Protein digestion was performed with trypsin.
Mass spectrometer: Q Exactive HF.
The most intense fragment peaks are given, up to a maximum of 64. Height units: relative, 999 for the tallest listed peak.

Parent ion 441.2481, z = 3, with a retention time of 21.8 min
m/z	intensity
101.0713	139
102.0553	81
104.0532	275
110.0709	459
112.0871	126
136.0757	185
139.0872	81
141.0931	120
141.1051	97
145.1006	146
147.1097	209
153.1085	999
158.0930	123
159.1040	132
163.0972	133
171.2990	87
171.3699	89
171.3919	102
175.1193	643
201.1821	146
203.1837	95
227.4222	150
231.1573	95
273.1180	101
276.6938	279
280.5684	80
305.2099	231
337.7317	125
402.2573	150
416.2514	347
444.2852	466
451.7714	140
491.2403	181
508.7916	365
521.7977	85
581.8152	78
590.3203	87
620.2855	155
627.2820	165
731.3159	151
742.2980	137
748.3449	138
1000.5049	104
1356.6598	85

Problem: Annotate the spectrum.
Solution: 175.12 -> y1 +R; 491.24 -> y4 +ANM; 620.29 -> y5 +E; 748.34 -> y6 +Q; 231.16 -> b1++ +[+304.2054]-R; 416.25 -> b4++ +LQE; 451.77 -> b5++ +A; 508.79 -> b6++ +N; 158.09 -> y1-NH3; 731.32 -> y6-NH3; 101.07 -> Q immonium; 102.06 -> E immonium; 104.05 -> M immonium; 112.09 -> R-NH3 immonium

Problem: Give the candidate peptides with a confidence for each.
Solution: {"[+304.2054]-RLQEANMR": "99%"}

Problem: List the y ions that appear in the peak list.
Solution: y1, y4, y5 and y6.

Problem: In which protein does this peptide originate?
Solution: Rab GTPase-activating protein 1 (A0A8C2PJE3), residues 898 to 905 (shared; other genes: 6).

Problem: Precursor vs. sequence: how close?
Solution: The calculated value is m/z 441.2486, and the resulting error is -1.1 ppm.